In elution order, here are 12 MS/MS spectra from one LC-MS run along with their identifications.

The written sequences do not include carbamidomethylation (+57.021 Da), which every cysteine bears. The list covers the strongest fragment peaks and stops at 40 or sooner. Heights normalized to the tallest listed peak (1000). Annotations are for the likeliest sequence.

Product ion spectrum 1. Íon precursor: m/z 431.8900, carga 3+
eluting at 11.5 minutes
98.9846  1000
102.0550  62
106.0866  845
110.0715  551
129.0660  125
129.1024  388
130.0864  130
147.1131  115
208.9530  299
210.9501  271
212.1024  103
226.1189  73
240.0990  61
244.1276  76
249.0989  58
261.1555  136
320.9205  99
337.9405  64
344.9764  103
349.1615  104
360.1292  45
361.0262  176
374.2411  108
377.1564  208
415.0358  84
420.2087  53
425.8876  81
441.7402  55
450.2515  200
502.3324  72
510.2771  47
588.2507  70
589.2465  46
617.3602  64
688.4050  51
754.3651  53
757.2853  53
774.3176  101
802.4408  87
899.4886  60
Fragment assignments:
102.06 a1
110.07 imm. H
129.10 y1-H2O
130.09 y1-NH3
147.11 y1
240.10 b2-H2O
244.13 y2-NH3
261.16 y2
349.16 int. HPN
374.24 y3
377.16 b3-H2O
425.89 prec-H2O(3+)
441.74 y8-NH3(2+)
450.25 y8(2+)
502.33 y4
588.25 b5-H2O
589.25 b5-NH3
617.36 y5
688.41 y6
774.32 b7-H2O
802.44 y7
899.49 y8
Ranked matches: {"EQHPNADKLNK": "99%"}
Formula: C54H88N18O19; Calculated mass: 1292.6473 Da; Bond coverage: 8 of 10; Protein match: Phenylalanine--tRNA ligase beta subunit (pheT, A0ABM5LZQ7)

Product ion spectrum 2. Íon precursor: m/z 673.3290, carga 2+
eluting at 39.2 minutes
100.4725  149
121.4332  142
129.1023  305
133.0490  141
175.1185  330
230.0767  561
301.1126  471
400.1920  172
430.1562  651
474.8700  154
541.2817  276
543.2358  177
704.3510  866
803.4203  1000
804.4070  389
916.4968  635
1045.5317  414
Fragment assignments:
175.12 y1
230.08 b2
301.11 b3
430.16 b4
541.28 y5
543.24 b5
704.35 y6
803.42 y7
916.50 y8
1045.53 y9
Ranked matches: {"DNAEIVYGHTAR": "99%"}
Formula: C57H88N18O20; Calculated mass: 1344.6422 Da; Bond coverage: 7 of 11; Protein match: Mannose-6-phosphate isomerase (BATR1942_15780, A0ABM5M1M9)

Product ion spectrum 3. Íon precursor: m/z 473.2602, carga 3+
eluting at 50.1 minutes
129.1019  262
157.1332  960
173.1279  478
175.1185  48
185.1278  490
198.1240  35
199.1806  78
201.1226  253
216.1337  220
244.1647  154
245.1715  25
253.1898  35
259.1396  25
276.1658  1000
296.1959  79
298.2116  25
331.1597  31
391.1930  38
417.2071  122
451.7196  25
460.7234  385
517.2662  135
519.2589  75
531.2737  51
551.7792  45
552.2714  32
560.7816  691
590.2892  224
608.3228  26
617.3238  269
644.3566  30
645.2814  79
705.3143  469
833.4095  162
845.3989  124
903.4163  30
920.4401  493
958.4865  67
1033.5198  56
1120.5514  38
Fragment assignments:
157.13 a2
173.13 int. IS-CO
175.12 y1
185.13 b2
198.12 int. SK-H2O
201.12 int. IS
216.13 int. SK
259.14 y2-NH3
276.17 y2
298.21 b3
331.16 int. SKD
391.19 y3
417.21 y7(2+)
451.72 y8-H2O(2+)
460.72 y8(2+)
517.27 y9(2+)
551.78 y10-H2O(2+)
552.27 y10-NH3(2+)
560.78 y10(2+)
590.29 y5
608.32 y11-H2O(2+)
617.32 y11(2+)
705.31 y6
833.41 y7
903.42 y8-NH3
920.44 y8
1033.52 y9
1120.55 y10
Ranked matches: {"ALISISKDAQDTR": "99%"}
Formula: C59H104N18O22; Calculated mass: 1416.7573 Da; Bond coverage: 10 of 12; Protein match: Oxidoreductase (BATR1942_16265, A0ABM5M227)

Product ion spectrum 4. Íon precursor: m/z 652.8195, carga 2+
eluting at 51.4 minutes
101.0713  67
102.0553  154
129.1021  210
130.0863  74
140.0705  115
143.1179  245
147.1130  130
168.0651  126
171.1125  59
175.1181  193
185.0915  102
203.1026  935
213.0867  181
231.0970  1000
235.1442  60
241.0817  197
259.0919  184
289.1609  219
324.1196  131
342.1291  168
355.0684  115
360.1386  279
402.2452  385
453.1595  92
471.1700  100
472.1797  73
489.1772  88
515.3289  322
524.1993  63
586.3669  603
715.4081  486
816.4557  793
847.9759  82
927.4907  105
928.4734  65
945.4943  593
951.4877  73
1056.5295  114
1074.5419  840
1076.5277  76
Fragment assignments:
102.06 imm. E
175.12 y1
203.10 a2
213.09 b2-H2O
231.10 b2
241.08 int. EE-H2O
259.09 int. EE
289.16 y2
342.13 b3-H2O
360.14 b3
402.25 y3
471.17 b4-H2O
489.18 b4
515.33 y4
586.37 y5
715.41 y6
816.46 y7
927.49 y8-H2O
928.47 y8-NH3
945.49 y8
1056.53 y9-H2O
1074.54 y9
Ranked matches: {"TEEETEAIINR": "99%"}
Formula: C53H89N15O23; Calculated mass: 1303.6256 Da; Bond coverage: 9 of 10; Protein match: 3-hydroxybutyryl-CoA dehydrogenase (BATR1942_10385, A0ABM5LYR4)

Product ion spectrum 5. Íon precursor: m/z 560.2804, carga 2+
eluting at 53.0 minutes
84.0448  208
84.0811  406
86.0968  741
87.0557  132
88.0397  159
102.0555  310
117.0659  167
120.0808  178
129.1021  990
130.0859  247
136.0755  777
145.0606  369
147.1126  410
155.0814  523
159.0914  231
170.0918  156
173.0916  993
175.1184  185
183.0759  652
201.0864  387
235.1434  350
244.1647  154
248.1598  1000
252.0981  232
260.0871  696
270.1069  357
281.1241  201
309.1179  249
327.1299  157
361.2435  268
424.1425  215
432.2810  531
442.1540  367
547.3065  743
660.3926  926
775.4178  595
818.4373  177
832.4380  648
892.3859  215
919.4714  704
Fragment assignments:
84.04 imm. E-H2O
84.08 imm. K-NH3
86.10 imm. L/I
88.04 imm. D
102.06 a1
117.07 int. SG-CO
129.10 y1-H2O
130.09 y1-NH3
145.06 int. SG
147.11 y1
173.09 a2
183.08 b2-H2O
201.09 b2
248.16 y2
260.09 int. SGD
270.11 b3-H2O
327.13 b4-H2O
361.24 y3
432.28 y4
442.15 b5-H2O
547.31 y5
660.39 y6
775.42 y7
832.44 y8
919.47 y9
Ranked matches: {"EASGDLDAITK": "99%"}
Formula: C46H78N12O20; Calculated mass: 1118.5455 Da; Bond coverage: 9 of 10; Protein match: 4-hydroxy-tetrahydrodipicolinate synthase (dapA, A0ABN3ZCG7)

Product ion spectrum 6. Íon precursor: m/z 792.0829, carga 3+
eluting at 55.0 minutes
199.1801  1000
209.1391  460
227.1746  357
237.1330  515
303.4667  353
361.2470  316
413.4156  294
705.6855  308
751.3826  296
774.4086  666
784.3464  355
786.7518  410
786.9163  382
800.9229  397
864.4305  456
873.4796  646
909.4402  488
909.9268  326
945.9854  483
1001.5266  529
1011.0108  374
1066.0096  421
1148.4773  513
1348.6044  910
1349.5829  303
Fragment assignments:
199.18 a2
227.17 b2
361.25 y3
751.38 b12(2+)
774.41 y7
800.92 b13(2+)
864.43 b7
873.48 y8
909.44 b15(2+)
945.99 y16(2+)
1001.53 y9
1066.01 y18-NH3(2+)
Ranked matches: {"IIQEHQDKLMHQVGCPVTIK": "90%"}
Formula: C103H172N30O30S2; Calculated mass: 2373.2297 Da; Bond coverage: 8 of 19; Protein match: Homoserine dehydrogenase (BATR1942_13955, A0ABM5M0Z4)

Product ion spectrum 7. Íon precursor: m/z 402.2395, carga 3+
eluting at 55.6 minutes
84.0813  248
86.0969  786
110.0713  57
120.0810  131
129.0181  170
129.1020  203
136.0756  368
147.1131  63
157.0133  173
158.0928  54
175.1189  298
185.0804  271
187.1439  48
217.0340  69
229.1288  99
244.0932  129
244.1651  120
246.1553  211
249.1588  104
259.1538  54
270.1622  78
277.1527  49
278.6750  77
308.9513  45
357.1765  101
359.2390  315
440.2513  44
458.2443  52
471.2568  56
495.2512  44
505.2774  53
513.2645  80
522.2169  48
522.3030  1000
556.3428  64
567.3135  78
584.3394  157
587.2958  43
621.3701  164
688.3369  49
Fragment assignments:
84.08 imm. K-NH3
86.10 imm. L/I
136.08 imm. Y
158.09 y1-NH3
175.12 y1
229.13 y2-NH3
244.09 int. DQ
246.16 y2
249.16 int. YL-CO
277.15 int. YL
357.18 int. DQL
359.24 y3
471.26 b4
505.28 y4-NH3
522.30 y4
556.34 a5
567.31 b5-NH3
584.34 b5
621.37 y5
Ranked matches: {"VKDQLVYLAR": "98%"}
Formula: C55H93N15O15; Calculated mass: 1203.6976 Da; Bond coverage: 6 of 9; Protein match: Na+-efflux ABC transporter (ATP-binding protein) (BATR1942_02570, A0ABM5LU78)

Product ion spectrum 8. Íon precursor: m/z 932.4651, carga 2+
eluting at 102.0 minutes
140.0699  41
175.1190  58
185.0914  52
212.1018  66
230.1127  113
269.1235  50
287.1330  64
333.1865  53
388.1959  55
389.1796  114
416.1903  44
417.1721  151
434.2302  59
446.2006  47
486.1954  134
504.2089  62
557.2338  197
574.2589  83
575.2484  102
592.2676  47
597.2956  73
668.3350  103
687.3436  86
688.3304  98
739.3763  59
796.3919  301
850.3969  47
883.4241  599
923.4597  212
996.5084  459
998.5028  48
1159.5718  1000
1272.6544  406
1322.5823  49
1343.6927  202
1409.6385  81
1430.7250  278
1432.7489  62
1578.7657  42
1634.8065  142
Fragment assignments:
175.12 y1
212.10 b2-H2O
230.11 b2
269.12 b3-H2O
287.13 b3
333.19 y3
416.19 b4-H2O
417.17 b4-NH3
434.23 y4
504.21 b5-NH3
574.26 b6-H2O
575.25 b6-NH3
592.27 b6
597.30 y5
668.34 y6
687.34 b7-H2O
688.33 b7-NH3
739.38 y7
796.39 y8
883.42 y9
923.46 prec-H2O(2+)
996.51 y10
1159.57 y11
1272.65 y12
1343.69 y13
1430.73 y14
1634.81 y16
Ranked matches: {"QTGFSAIYLSGAAYTASR": "99%"}
Formula: C83H126N22O27; Calculated mass: 1862.9163 Da; Bond coverage: 15 of 17; Protein match: Methylisocitrate lyase (BATR1942_10365, A0ABM5LYM6)

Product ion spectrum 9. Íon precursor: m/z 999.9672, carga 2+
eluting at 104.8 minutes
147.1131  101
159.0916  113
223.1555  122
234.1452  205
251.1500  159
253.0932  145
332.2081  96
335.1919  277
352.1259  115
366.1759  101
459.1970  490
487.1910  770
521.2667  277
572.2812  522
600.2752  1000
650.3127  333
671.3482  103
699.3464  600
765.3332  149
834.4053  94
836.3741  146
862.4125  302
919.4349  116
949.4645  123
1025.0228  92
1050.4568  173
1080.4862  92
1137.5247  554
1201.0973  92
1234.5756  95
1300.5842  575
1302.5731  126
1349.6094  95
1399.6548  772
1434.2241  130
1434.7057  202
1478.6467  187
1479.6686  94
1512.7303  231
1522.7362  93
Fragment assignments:
147.11 y1
159.09 imm. W
223.16 int. HI-CO
234.15 y2
251.15 int. HI
253.09 int. DH
335.19 y3
366.18 int. DHI
459.20 a4
487.19 b4
521.27 y4
572.28 a5
600.28 b5
650.31 y5
671.35 a6
699.35 b6
765.33 y6
836.37 y7
862.41 b7
919.43 b8
949.46 y8
1050.46 b9
1080.49 y9
1137.52 y10
1234.58 b11
1300.58 y11
1349.61 b12
1399.65 y12
1478.65 b13
1512.73 y13
Ranked matches: {"YADHIVYGMLADEWTSK": "99%"}
Formula: C91H131N21O28S; Calculated mass: 1997.9193 Da; Bond coverage: 13 of 16; Protein match: Ribosomal-protein-serine N-acetyltransferase (BATR1942_00425, A0ABM5LT43)

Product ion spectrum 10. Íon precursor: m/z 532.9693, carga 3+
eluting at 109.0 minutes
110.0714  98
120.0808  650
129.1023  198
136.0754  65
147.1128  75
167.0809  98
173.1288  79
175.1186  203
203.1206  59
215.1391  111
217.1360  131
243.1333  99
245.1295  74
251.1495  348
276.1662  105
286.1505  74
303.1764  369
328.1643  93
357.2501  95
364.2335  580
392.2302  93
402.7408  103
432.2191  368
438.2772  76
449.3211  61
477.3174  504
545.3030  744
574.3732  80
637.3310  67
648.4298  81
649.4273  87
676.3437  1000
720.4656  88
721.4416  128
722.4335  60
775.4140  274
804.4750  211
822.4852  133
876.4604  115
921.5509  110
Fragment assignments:
110.07 imm. H
120.08 imm. F
175.12 y1
215.14 int. LE-CO
243.13 int. LE
245.13 int. PF
251.15 b2
286.15 y2-NH3
303.18 y2
364.23 b3
402.74 b7-H2O(2+)
432.22 y3
449.32 a4
477.32 b4
545.30 y4
574.37 b5
676.34 y5
721.44 b6
775.41 y6
804.48 b7-H2O
822.49 b7
876.46 y7
921.55 b8
Ranked matches: {"LHIIPFTVMLEQR": "99%"}
Formula: C74H121N19O18S; Calculated mass: 1595.8858 Da; Bond coverage: 11 of 12; Protein match: Acetyltransferase (BATR1942_16980, A0ABM5M292)

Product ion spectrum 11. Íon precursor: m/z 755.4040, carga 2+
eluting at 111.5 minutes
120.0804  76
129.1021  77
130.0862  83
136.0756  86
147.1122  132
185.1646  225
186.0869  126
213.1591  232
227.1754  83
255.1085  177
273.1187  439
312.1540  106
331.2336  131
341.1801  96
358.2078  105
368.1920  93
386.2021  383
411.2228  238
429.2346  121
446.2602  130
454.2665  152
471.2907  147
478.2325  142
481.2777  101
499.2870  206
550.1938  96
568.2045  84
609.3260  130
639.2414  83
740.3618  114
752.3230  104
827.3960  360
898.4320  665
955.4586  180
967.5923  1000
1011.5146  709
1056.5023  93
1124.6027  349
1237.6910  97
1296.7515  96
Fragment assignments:
129.10 y1-H2O
130.09 y1-NH3
136.08 imm. Y
147.11 y1
227.18 int. LL
255.11 b3-H2O
273.12 b3
331.23 y3
358.21 a4
368.19 b4-H2O
386.20 b4
429.23 y4-NH3
446.26 y4
471.29 a5
481.28 b5-H2O
499.29 b5
609.33 y5
740.36 y6
827.40 y7
898.43 y8
1011.51 y9
1124.60 y10
1237.69 y11
Ranked matches: {"GSQLLIASMYDAIK": "99%"}
Formula: C67H112N16O21S; Calculated mass: 1508.7909 Da; Bond coverage: 10 of 13; Protein match: 3-oxoacyl-(Acyl-carrier-protein) synthase 2 (BATR1942_00925, A0ABM5LTI8)

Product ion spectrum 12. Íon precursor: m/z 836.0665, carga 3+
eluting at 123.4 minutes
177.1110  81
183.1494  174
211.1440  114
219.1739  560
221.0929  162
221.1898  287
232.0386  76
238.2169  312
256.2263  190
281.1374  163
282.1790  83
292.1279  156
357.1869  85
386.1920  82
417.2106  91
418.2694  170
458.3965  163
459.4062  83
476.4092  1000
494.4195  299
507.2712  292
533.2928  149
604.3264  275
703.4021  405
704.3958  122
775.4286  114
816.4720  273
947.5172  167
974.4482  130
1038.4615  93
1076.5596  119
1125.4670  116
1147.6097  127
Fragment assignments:
221.09 b2
292.13 b3
418.27 y4
533.29 y5
604.33 y6
703.40 y7
816.47 y8
947.52 y9
1076.56 y10
1147.61 y11
Ranked matches: {"GYAM[+15.9949]NVAETASTFAEMIVADATVK": "90%"}
Formula: C108H172N26O38S2; Calculated mass: 2505.1767 Da; Bond coverage: 10 of 23; Protein match: Oligoendopeptidase F (BATR1942_14395, A0ABN3ZHZ2)

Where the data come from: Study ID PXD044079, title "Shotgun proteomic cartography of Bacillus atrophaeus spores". The material is from Bacillus atrophaeus ATCC 9372. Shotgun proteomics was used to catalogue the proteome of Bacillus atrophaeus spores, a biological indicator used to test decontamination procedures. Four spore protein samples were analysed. Spore proteins briefly migrated on SDS-PAGE, excised as a single band, trypsin digested, and analysed by LC-MS/MS on a Q Exactive HF. The sample: strain: ATCC 9372; material: spores; extract: SDS-PAGE single band, trypsin digest. The proteins had been digested by trypsin. Which instrument? Q Exactive HF.